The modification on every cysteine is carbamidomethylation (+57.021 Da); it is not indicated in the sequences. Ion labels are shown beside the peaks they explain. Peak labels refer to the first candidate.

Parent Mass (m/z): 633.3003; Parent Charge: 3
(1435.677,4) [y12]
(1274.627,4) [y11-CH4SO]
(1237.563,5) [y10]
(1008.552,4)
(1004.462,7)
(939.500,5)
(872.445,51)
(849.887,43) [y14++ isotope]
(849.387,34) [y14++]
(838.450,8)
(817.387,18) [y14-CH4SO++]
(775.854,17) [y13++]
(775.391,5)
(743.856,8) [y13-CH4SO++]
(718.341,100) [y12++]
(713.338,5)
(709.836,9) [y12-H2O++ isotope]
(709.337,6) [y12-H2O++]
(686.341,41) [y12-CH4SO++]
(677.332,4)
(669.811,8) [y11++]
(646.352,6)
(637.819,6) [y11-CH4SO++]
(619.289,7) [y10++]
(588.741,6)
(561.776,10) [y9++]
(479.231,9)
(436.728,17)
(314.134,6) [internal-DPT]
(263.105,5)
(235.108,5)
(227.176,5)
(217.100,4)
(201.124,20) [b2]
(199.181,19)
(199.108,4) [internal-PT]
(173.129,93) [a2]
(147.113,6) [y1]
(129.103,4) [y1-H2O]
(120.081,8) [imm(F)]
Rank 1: SIFDPTDEEARTEM(+15.99)LK
How sure: 90%
Formula: C80H128N20O31S
Precursor mass error: +0.8 ppm
Cleavages seen: 7 of 15
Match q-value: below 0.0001
Species: Caenorhabditis elegans
Precursor neutral mass: 1896.879 Da
Order not fixed by the main ion series: S1-I2, E8-L15
Probable second peptide in the scan: LIGWRPTDYQENSVPEEVKDR, charge 4, m/z 633.57; its peaks: b2 227.176, y5 646.352, y6 775.391, y7 872.445, b8 939.500

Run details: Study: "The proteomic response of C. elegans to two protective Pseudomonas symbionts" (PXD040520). The sample analysed here came from Caenorhabditis elegans. The study asks how two protective Pseudomonas isolates from the natural C. elegans microbiota change the host proteome. Wild-type worms were raised on peptone-free medium plates with lawns of P. lurida MYb11, P. fluorescens MYb115 or the control E. coli OP50, and were harvested as young adults, with four biological replicates per diet. Sample details: material: whole body; genotype: wild type; treatment: Escherichia coli OP50 (control); time: 12 h post L4 (young adult); medium: peptone-free medium plates. Digestion: trypsin. The fragmentation method was HCD, and the measurements were made on Orbitrap Fusion Lumos.